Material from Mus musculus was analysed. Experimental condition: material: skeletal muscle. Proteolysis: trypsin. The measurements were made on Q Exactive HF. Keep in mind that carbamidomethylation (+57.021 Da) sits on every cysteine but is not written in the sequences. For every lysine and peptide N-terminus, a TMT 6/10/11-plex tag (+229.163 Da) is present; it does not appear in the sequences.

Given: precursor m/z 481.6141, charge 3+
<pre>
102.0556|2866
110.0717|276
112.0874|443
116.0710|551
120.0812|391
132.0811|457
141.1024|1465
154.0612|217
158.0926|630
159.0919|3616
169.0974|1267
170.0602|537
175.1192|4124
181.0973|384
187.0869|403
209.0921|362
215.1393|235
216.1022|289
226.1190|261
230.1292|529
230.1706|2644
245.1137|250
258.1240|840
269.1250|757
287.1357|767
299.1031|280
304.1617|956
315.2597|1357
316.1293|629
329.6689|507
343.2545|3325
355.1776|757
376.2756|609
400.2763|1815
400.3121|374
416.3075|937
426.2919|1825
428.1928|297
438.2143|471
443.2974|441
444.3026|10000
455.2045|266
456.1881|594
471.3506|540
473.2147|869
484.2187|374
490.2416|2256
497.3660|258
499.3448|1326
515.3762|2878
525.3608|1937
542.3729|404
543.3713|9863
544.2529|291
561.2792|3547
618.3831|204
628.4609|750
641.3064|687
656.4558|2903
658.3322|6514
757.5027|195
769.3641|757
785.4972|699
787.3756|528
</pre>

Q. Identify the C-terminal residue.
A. Arginine, R.

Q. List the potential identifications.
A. LTVIEPAWER (0.99)

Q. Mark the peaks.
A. immonium E (102.0556); immonium R-17 (112.0874); PA-28 internal (141.1024); y1-17 (158.0926); immonium W (159.0919); PA internal (169.0974); y1 (175.1192); AW-28 internal (230.1292); intact tag (230.1706); AW internal (258.1240); y2-17 (287.1357); y2 (304.1617); a1 (315.2597); WE internal (316.1293); y5^2+ (329.6689); b1 (343.2545); PAW internal (355.1776); a2 (416.3075); b2-18 (426.2919); b2 (444.3026); y3-17 (473.2147); EPAW internal (484.2187); y3 (490.2416); a3 (515.3762); b3-18 (525.3608); b3 (543.3713); y4-17 (544.2529); y4 (561.2792); a4 (628.4609); y5-17 (641.3064); b4 (656.4558); y5 (658.3322); a5 (757.5027); y6-18 (769.3641); b5 (785.4972); y6 (787.3756)

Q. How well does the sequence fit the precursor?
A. m/z (calc) = 481.6117; error = +5.0 ppm.

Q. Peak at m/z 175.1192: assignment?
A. mz=175.1192; ion=y1; description=the last residue (R), charge 1+

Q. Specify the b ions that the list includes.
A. b1, b2, b3, b4 and b5.

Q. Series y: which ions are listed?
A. y1, y2, y3, y4, y5 and y6.